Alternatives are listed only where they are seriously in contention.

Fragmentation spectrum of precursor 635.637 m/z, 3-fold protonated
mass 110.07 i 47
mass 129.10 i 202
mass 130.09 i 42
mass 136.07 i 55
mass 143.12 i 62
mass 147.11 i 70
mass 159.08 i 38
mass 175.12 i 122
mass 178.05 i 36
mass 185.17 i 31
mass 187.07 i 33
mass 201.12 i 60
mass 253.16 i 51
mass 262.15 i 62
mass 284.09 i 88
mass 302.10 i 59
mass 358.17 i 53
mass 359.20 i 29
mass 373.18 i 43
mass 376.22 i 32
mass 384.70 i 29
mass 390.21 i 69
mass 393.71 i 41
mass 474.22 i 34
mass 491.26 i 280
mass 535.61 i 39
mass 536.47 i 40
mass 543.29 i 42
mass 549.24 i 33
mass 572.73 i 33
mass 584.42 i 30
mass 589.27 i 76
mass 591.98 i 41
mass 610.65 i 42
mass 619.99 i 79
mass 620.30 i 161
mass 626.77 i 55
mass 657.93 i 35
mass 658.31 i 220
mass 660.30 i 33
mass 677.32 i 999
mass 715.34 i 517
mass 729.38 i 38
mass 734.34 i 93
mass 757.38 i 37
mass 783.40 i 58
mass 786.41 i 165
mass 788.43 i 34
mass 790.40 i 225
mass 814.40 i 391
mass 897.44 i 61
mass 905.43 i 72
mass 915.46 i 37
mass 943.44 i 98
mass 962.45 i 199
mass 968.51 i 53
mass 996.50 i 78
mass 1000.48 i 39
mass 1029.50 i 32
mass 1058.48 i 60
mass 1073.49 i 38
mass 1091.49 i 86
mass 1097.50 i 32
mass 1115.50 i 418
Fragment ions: 175.12 -> y1+ +R, 262.15 -> y2+ +S, 390.21 -> y3+ +Q, 491.26 -> y4+ +T, 620.30 -> y5+ +E, 677.32 -> y6+ +G, 790.40 -> y7+ +L, 905.43 -> y8+ +D, 962.45 -> y9+ +G, 1091.49 -> y10+ +E, 543.29 -> b4+, 658.31 -> b5+ +D, 715.34 -> b6+ +G, 358.17 -> b6++, 814.40 -> b7+ +V, 943.44 -> b8+ +E, 1115.50 -> b10+ +GD, 373.18 -> y3-NH3+, 474.22 -> y4-NH3+, 660.30 -> y6-NH3+, 1073.49 -> y10-H2O+, 549.24 -> b10-H2O++, 143.12 -> a1+, 786.41 -> a7+, 915.46 -> a8+, 159.08 -> internal-EG-CO, 187.07 -> internal-EG, 284.09 -> internal-EDG-H2O, 302.10 -> internal-EDG
Candidates, best first:
1. [+57.0215]-LRSEDGVEGDLGETQSR (confidence 50%)
2. LRSE[+57.0215]DGVEGDLGETQSR (confidence 20%)
3. another sequence or form (confidence 30%)
Neutral mass: 1903.889 Da

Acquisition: The origin of the sample is Mus musculus. Sample conditions: material: keratinocytes; genotype: Cre-inducible TurboID-MAP3K1 transgenic. Enzymatic digestion was performed using trypsin. The instrument in this experiment was Orbitrap Eclipse; ions were fragmented by HCD.